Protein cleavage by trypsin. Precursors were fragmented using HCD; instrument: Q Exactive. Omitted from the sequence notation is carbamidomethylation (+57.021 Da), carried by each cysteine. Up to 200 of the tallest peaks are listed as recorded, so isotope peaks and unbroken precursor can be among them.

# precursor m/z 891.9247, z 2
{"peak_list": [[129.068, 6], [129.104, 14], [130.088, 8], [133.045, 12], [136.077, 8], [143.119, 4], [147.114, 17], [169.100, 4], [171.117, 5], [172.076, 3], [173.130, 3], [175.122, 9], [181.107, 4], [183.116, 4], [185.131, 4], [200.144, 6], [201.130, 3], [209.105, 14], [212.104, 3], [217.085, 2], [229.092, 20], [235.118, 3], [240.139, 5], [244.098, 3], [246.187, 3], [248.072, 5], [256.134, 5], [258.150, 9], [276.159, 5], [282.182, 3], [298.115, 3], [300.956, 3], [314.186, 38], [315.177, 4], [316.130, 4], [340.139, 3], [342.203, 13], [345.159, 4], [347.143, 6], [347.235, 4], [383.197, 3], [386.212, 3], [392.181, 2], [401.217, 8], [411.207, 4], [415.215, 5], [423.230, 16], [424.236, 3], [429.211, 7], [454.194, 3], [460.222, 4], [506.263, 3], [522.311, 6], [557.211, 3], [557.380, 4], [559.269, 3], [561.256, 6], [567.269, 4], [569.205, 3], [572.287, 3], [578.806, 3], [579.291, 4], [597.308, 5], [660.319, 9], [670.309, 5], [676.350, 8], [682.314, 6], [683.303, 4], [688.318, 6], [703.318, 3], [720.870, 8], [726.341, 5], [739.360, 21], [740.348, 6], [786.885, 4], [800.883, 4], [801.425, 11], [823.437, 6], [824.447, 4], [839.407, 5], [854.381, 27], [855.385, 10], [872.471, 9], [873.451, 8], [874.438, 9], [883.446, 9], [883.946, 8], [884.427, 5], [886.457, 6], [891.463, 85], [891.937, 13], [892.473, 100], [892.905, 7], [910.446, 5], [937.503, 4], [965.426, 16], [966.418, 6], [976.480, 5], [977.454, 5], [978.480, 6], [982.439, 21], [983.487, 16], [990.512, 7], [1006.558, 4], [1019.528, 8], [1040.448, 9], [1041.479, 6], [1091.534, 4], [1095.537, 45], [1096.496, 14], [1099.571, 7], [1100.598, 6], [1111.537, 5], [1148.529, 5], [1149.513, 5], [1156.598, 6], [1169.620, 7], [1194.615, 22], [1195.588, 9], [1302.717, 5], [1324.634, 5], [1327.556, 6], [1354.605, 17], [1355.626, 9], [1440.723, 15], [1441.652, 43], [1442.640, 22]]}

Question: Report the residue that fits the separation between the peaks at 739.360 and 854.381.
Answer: The match is aspartate (D): gap 115.021, residue mass 115.027.

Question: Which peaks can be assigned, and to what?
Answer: y1 at 147.114; y2 at 276.159; y3 at 423.230; y5 at 682.314; y6 at 739.360; y7 at 854.381; y8 at 982.439; y9 at 1095.537; y10 at 1194.615; y11 at 1354.605; y12 at 1441.652; b3 at 172.076; b4 at 229.092; b6 at 429.211; b8 at 688.318; y1-H2O at 129.104; y1-NH3 at 130.088; y2-H2O at 258.150; y8-NH3 at 965.426; b6-H2O at 411.207; b8-H2O at 670.309; a6 at 401.217; a8 at 660.319; SCV internal at 347.143; immonium C(cam) at 133.045; y3 isotope at 424.236; y7 isotope at 855.385

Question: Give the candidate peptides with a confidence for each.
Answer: GGGGISCVLQDGCVFEK
Probability: 99%

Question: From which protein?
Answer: Oxygen-dependent coproporphyrinogen-III oxidase, mitochondrial (CPOX, P36551), residues 186 to 202.